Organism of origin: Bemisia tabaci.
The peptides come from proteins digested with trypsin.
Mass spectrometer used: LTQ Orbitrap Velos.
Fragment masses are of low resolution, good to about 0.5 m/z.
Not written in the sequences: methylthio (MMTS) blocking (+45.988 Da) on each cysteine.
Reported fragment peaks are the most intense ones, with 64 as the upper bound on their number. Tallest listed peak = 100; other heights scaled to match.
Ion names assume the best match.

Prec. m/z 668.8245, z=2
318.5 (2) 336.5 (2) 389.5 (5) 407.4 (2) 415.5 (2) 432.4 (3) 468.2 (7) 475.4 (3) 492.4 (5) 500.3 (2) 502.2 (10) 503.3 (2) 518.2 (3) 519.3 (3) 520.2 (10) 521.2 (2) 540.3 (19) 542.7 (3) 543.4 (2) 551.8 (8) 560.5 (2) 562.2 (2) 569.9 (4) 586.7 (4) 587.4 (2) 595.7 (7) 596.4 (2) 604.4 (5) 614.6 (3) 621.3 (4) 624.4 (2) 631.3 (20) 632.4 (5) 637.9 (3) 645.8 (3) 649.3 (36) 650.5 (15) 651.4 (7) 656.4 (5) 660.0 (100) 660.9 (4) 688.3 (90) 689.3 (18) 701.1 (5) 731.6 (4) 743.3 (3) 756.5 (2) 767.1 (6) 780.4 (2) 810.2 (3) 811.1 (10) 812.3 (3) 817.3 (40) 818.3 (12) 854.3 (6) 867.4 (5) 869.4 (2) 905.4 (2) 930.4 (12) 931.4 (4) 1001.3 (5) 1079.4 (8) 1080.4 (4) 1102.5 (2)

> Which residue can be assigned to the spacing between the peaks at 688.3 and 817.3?
Here the gap is 129.0, a match for glutamate (E) with its residue mass of 129.0.

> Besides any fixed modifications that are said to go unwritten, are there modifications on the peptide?
No reportable modification.

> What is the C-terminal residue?
That is arginine (R).

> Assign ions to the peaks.
688.3 [y6], 817.3 [y7 +E], 930.4 [y8 +L], 1102.5 [y10 +TA], 551.8 [y10^2], 587.4 [y11^2 +A], 520.2 [b5], 649.3 [b6 +E], 502.2 [b5-H2O], 631.3 [b6-H2O], 621.3 [a6], 660.0 [p-H2O^2], 521.2 [b5 isotope], 632.4 [b6-H2O isotope], 689.3 [y6 isotope], 818.3 [y7 isotope], 931.4 [y8 isotope]

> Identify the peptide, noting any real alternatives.
YATALEPSQNSR
Estimated confidence: 90%